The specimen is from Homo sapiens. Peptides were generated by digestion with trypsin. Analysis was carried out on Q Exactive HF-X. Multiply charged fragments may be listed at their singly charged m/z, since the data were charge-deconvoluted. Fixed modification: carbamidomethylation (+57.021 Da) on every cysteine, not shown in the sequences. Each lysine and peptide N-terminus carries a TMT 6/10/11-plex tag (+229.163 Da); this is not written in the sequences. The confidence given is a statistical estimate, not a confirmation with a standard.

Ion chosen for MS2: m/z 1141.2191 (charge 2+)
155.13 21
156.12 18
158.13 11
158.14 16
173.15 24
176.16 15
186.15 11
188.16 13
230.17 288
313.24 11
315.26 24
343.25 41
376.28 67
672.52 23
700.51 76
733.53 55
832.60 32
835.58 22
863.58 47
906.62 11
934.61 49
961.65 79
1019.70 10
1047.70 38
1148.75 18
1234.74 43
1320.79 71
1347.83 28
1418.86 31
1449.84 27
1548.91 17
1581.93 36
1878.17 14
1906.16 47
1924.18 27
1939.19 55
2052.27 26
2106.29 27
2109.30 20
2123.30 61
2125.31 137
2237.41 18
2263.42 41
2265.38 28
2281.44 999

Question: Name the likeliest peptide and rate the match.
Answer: LKYALTGDEVKK
Confidence: very high

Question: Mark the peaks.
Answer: 230.17: cleaved tag; 315.26: a1; 343.25: b1; 376.28: y1; 672.52: a2; 700.51: b2; 733.53: y2; 832.60: y3; 835.58: a3; 863.58: b3; 906.62: a4; 934.61: b4; 961.65: y4; 1019.70: a5; 1047.70: b5; 1148.75: b6; 1234.74: y7; 1320.79: b8; 1347.83: y8; 1418.86: y9; 1449.84: b9; 1548.91: b10; 1581.93: y10; 1878.17: a11; 1906.16: b11; 1939.19: y11; 2281.44: prec

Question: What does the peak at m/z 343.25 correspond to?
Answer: That's b1 at m/z 343.25, in other words the first residue (L), charge 1+.